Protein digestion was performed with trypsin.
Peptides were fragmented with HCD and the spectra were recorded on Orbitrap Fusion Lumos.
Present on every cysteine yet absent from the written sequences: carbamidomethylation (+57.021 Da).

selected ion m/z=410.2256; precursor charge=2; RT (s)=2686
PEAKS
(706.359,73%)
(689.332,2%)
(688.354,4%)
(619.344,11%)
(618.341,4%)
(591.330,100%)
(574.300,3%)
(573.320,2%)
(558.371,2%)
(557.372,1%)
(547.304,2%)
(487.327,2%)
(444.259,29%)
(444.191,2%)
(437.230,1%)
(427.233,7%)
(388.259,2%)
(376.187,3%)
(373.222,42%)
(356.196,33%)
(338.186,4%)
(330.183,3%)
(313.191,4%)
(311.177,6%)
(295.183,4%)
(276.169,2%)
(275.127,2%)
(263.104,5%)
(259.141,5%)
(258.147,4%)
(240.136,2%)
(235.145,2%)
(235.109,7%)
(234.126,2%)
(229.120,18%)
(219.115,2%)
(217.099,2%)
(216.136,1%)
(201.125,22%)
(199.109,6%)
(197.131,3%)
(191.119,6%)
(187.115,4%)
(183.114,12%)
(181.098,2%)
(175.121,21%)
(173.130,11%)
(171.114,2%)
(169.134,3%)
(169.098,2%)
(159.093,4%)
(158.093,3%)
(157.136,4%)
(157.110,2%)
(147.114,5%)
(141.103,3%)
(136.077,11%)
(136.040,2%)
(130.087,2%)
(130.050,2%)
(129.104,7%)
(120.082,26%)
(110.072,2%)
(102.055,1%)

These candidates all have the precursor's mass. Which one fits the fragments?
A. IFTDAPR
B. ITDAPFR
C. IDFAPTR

IDFAPTR, option C. A count of matched b and y ions gives 2 for A, 2 for B and 8 for C.

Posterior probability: 99%
Peak assignments: imm F at 120.082 | int. AP-CO at 141.103 | y_1-H2O at 157.110 | y_1-NH3 at 158.093 | int. AP at 169.098 | int. PT-CO at 171.114 | y_1 at 175.121 | int. PT-H2O at 181.098 | int. FA-CO at 191.119 | int. PT at 199.109 | a_2 at 201.125 | int. FA at 219.115 | b_2 at 229.120 | int. DF-CO at 235.109 | y_2-NH3 at 259.141 | int. DF at 263.104 | y_2 at 276.169 | y_3-NH3 at 356.196 | y_3 at 373.222 | b_3 at 376.187 | y_4-NH3 at 427.233 | y_4 at 444.259 | y_5-H2O at 573.320 | y_5-NH3 at 574.300 | y_5 at 591.330 | y_6-NH3 at 689.332 | y_6 at 706.359